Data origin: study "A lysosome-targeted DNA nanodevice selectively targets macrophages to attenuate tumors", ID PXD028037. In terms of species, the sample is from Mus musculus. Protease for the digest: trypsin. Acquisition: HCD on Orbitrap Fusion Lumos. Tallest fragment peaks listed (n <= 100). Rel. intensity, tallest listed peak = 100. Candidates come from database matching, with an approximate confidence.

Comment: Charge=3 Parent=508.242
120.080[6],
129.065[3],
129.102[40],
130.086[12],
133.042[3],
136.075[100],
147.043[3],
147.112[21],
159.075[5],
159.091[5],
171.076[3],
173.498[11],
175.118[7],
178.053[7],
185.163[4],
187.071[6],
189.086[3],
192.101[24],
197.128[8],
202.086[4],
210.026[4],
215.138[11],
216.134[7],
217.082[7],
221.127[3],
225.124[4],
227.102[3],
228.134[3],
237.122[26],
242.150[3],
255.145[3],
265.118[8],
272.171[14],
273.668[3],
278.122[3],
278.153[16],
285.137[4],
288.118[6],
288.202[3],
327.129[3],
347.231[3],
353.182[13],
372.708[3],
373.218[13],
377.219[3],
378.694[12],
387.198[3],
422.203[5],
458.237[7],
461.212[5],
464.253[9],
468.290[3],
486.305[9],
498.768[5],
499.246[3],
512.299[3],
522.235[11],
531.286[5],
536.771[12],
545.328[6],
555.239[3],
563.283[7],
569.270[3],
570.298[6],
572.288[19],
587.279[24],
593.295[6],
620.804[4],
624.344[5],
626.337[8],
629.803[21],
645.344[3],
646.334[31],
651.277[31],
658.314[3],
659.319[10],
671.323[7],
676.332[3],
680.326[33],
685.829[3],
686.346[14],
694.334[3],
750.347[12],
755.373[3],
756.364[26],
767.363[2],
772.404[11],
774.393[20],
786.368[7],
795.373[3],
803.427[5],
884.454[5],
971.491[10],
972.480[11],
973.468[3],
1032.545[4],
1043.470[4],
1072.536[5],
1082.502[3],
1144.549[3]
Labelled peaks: 147.11 (y1), 278.15 (y2), 377.22 (y3), 464.25 (y4), 593.30 (y5), 756.36 (y6), 884.45 (y7), 971.49 (y8), 1072.54 (y9), 536.77 (y9++), 572.29 (y10++), 629.80 (y11++), 680.33 (y12++), 265.12 (b2), 767.36 (b7), 129.10 (y1-H2O), 130.09 (y1-NH3), 563.28 (y10-H2O++), 620.80 (y11-H2O++), 671.32 (y12-H2O++), 237.12 (a2), 288.12 (int. TDA), 136.08 (imm(Y))
Proposed peptides: {"YTDATSKYESVMK": "near certain, 99%"}
Modifications: none
Molecular formula: C66H103N15O24S
Calculated monoisotopic mass: 1521.7021 Da
Share of listed intensity explained: 43%
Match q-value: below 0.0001
Protein's organism: Mus musculus
Probably co-isolated: VKEGMNIVEAM[Oxidation]ER, 3+, precursor 507.92. Ions: 175.12 (y1), 522.24 (y4), 651.28 (y5), 659.32 (b6), 750.35 (y6), 772.40 (b7)